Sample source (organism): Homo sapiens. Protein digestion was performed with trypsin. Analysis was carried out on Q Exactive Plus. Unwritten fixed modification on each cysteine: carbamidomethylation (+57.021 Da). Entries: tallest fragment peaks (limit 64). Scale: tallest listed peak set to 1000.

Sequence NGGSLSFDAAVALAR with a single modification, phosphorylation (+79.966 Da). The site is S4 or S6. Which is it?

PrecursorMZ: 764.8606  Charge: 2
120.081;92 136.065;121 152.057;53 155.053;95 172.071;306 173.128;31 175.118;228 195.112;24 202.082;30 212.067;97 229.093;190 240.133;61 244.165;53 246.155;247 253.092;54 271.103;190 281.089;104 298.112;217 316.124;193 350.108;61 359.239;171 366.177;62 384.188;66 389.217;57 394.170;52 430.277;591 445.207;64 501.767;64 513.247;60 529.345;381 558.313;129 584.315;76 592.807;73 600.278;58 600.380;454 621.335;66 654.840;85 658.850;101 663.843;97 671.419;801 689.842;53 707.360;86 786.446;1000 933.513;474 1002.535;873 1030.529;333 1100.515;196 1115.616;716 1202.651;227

Agreement with b4 at 316.124 and y10 at 1100.515 is found for S6 but not for S4. The modification is assigned to S6: NGGSLS(+79.97)FDAAVALAR.

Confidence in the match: very strong
Ions assigned: 175.118 = y1 +R | 246.155 = y2 +A | 359.239 = y3 +L | 430.277 = y4 +A | 529.345 = y5 +V | 600.380 = y6 +A | 671.419 = y7 +A | 786.446 = y8 +D | 933.513 = y9 +F | 1100.515 = y10 +S(+79.97) | 172.071 = b2 +NG | 229.093 = b3 +G | 316.124 = b4 +S | 1002.535 = y10-H3PO4 | 501.767 = y10-H3PO4 2+ | 1115.616 = y11-H3PO4 | 558.313 = y11-H3PO4 2+ | 1202.651 = y12-H3PO4 | 658.850 = y14-H3PO4 2+ | 212.067 = b3-NH3 | 298.112 = b4-H2O | 202.082 = GGS internal | 253.092 = LS(+79.97)-CO internal | 281.089 = LS(+79.97) internal | 120.081 = F immonium